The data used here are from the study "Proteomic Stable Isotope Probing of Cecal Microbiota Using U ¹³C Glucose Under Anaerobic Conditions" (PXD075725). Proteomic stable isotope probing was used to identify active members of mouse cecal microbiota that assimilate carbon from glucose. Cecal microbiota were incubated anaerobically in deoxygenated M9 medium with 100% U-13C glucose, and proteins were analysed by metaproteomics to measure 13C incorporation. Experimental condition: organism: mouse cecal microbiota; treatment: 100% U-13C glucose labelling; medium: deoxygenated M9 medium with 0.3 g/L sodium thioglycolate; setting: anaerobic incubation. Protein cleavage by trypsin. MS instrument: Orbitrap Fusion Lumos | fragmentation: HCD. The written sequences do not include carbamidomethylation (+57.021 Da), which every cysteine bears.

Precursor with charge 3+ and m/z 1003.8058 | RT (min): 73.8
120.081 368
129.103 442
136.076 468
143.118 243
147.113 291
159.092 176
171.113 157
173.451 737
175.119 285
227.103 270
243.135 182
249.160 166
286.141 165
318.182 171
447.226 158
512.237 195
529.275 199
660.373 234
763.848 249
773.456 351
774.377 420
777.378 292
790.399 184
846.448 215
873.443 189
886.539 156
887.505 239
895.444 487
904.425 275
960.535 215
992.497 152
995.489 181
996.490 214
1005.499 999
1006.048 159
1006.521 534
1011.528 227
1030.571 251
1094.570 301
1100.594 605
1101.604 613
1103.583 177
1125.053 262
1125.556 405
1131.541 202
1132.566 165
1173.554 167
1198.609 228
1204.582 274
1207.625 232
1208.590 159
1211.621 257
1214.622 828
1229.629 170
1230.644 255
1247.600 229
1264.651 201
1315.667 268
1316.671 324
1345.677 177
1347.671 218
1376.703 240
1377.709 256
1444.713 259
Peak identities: 147.11 = y1 +K, 1094.57 = y9, 1125.05 = y18²⁺, 1247.60 = y21²⁺ +SSA, 171.11 = b2 +GL, 286.14 = b3 +D, 129.10 = y1-H2O, 143.12 = a2, 120.08 = immonium F, 136.08 = immonium Y, 1125.56 = y18²⁺ 13C
Possible peptides:
  GLDTESSAPLMFDKYMEPSTIDMFRK [60%]
  another sequence or form [40%]
Apparently also in the isolation window: GFLEIETPMLVGSTPEGAR/2 at m/z 1002.51, with 175.12 = y1, 318.18 = b3, 447.23 = b4, 529.28 = y5, 774.38 = y8, 790.40 = b7, 873.44 = y9, 1214.62 = y12, 1230.64 = b11, 1315.67 = y13, 1444.71 = y14